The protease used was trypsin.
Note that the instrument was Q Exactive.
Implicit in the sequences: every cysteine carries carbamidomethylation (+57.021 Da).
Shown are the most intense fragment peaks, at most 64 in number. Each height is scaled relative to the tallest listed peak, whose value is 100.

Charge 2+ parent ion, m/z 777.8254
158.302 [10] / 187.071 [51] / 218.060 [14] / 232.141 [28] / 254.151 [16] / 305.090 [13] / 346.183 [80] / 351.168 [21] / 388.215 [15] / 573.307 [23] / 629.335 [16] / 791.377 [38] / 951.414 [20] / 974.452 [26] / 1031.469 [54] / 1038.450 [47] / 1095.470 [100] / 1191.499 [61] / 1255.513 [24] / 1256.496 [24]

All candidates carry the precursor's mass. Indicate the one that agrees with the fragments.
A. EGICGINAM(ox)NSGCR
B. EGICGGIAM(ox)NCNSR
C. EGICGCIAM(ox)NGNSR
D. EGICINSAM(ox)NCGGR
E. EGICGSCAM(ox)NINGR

E fits best. Matched b and y ion counts: 4 for A, 4 for B, 4 for C, 4 for D and 9 for E.

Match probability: 99%
Interpreted peaks: 187.071 = b2; 218.060 = CG internal; 232.141 = y2; 305.090 = CGS internal; 346.183 = y3; 573.307 = y5; 791.377 = y7; 951.414 = y8; 974.452 = y9-CH4SO; 1031.469 = y10-CH4SO; 1038.450 = y9; 1095.470 = y10; 1191.499 = y11-CH4SO; 1255.513 = y11